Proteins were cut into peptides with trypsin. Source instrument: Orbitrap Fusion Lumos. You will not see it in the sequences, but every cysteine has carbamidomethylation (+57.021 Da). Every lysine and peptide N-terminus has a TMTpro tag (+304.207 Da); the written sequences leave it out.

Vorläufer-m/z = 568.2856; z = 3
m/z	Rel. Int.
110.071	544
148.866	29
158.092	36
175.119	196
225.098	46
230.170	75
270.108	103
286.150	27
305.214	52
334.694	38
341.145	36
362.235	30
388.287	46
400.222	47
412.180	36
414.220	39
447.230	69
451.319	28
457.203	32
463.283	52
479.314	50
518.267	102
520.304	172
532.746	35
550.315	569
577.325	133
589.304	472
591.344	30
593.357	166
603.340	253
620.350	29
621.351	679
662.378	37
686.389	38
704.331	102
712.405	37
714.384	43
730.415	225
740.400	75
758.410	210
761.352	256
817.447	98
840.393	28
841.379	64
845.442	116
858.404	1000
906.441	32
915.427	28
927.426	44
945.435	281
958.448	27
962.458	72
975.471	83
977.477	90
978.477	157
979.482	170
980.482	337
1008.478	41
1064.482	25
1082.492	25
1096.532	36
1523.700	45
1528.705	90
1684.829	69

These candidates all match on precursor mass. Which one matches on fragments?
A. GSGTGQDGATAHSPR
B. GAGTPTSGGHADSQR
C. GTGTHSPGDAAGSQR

C fits best. Ion types: b and y; matched: 4 for A, 4 for B and 15 for C.

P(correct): 0.99
What each peak is:
| m/z | ion |
|---|---|
| 110.071 | immonium H |
| 158.092 | y1-NH3 |
| 175.119 | y1 |
| 225.098 | internal HS |
| 270.108 | internal PGD |
| 286.150 | y2-NH3 |
| 305.214 | intact tag |
| 341.145 | internal PGDA |
| 362.235 | b1 |
| 412.180 | internal PGDAA |
| 414.220 | b6-H2O++ |
| 447.230 | y4 |
| 463.283 | b2 |
| 518.267 | y5 |
| 520.304 | b3 |
| 532.746 | y11-H2O++ |
| 589.304 | y6 |
| 593.357 | a4 |
| 603.340 | b4-H2O |
| 621.351 | b4 |
| 704.331 | y7 |
| 730.415 | a5 |
| 740.400 | b5-H2O |
| 758.410 | b5 |
| 761.352 | y8 |
| 817.447 | a6 |
| 840.393 | y9-H2O |
| 841.379 | y9-NH3 |
| 845.442 | b6 |
| 858.404 | y9 |
| 927.426 | y10-H2O |
| 945.435 | y10 |
| 1064.482 | y11-H2O |
| 1082.492 | y11 |
| 1096.532 | b9-H2O |